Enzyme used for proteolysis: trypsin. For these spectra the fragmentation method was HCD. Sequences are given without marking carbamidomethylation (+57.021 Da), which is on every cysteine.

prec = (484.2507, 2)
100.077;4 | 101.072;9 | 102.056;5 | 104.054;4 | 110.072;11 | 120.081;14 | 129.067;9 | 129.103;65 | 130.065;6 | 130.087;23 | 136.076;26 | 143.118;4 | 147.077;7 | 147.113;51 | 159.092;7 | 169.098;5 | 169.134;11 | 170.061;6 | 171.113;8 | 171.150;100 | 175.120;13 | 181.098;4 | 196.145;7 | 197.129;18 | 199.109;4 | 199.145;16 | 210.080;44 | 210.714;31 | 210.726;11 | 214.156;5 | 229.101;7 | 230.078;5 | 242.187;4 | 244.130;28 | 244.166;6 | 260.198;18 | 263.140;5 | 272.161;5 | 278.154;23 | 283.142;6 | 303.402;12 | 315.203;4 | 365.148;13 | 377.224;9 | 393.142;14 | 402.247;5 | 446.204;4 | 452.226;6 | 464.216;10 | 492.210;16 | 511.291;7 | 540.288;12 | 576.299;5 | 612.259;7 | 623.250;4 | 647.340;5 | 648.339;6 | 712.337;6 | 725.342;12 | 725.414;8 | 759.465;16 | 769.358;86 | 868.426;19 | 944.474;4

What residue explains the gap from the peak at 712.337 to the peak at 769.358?
Delta = 57.021; match: glycine (G) (residue mass 57.021).

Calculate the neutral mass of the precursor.
Mass (neutral) 966.487 Da, computed as (m/z − 1.00728) × 2.

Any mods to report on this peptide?
No reportable modification.

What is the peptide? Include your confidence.
1. VVGGDYVMK | 99%

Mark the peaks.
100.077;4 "?" | 101.072;9 "?" | 102.056;5 "?" | 104.054;4 "immonium M" | 110.072;11 "?" | 120.081;14 "?" | 129.067;9 "?" | 129.103;65 "y1-H2O" | 130.065;6 "?" | 130.087;23 "y1-NH3" | 136.076;26 "immonium Y" | 143.118;4 "?" | 147.077;7 "?" | 147.113;51 "y1" | 159.092;7 "?" | 169.098;5 "?" | 169.134;11 "?" | 170.061;6 "?" | 171.113;8 "?" | 171.150;100 "a2" | 175.120;13 "?" | 181.098;4 "?" | 196.145;7 "?" | 197.129;18 "?" | 199.109;4 "?" | 199.145;16 "b2" | 210.080;44 "?" | 210.714;31 "?" | 210.726;11 "?" | 214.156;5 "?" | 229.101;7 "?" | 230.078;5 "internal GGD" | 242.187;4 "?" | 244.130;28 "?" | 244.166;6 "?" | 260.198;18 "?" | 263.140;5 "internal YV" | 272.161;5 "?" | 278.154;23 "y2" | 283.142;6 "?" | 303.402;12 "?" | 315.203;4 "?" | 365.148;13 "?" | 377.224;9 "y3" | 393.142;14 "internal GGDY" | 402.247;5 "?" | 446.204;4 "?" | 452.226;6 "?" | 464.216;10 "?" | 492.210;16 "?" | 511.291;7 "?" | 540.288;12 "y4" | 576.299;5 "?" | 612.259;7 "?" | 623.250;4 "?" | 647.340;5 "?" | 648.339;6 "?" | 712.337;6 "y6" | 725.342;12 "?" | 725.414;8 "?" | 759.465;16 "?" | 769.358;86 "y7" | 868.426;19 "y8" | 944.474;4 "?"

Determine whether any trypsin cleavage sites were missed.
None.

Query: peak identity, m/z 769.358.
m/z: 769.358 | Ion: y7 | Description: the last 7 residues (GGDYVMK), charge 1+